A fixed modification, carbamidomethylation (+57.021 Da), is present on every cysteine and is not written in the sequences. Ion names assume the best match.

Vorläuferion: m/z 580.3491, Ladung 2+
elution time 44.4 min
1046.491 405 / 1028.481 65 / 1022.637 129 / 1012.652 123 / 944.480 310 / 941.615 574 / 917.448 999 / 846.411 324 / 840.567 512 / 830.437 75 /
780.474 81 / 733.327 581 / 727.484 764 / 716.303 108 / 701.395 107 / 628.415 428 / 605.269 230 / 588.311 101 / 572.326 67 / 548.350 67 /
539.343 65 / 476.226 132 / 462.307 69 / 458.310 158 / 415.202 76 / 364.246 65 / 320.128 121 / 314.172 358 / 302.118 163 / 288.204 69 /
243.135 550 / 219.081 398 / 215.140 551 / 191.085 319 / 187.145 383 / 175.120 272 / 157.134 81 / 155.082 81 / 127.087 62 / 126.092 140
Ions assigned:
- imm K(ac)-NH3, 126.092
- b2-CH4SO, 155.082
- y1, 175.120
- TI-CO internal, 187.145
- a2, 191.085
- TI internal, 215.140
- b2, 219.081
- y2, 288.204
- b3-H2O, 302.118
- b3, 320.128
- y5²⁺, 364.246
- b4-H2O, 415.202
- y3, 458.310
- y7-H2O²⁺, 462.307
- prec-CH4SO²⁺, 548.350
- y4, 628.415
- y5, 727.484
- y6, 840.567
- y7, 941.615
- y8, 1012.652
Peptide: M(ox)ATIVK(ac)K(ac)LR
Reliability: 90%
Modifications: oxidation on M1, acetylation on K6 and acetylation on K7
Molecular formula: C51H94N14O14S
Calculated monoisotopic mass: 1158.6795 Da
Precursor mass error: +3.6 ppm
Bond coverage: 8 of 8
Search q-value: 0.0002
Species: Saccharomyces cerevisiae
Stretches of unproven order: none

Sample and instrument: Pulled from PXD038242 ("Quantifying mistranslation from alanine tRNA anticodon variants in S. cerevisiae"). The sample was taken from Saccharomyces cerevisiae. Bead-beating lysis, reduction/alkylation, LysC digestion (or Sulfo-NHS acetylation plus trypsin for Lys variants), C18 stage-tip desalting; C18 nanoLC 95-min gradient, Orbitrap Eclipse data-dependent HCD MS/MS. The sample: material: cells; medium: medium lacking leucine and uracil. The proteins underwent trypsin digestion. How were the spectra acquired? On Orbitrap Eclipse, using HCD.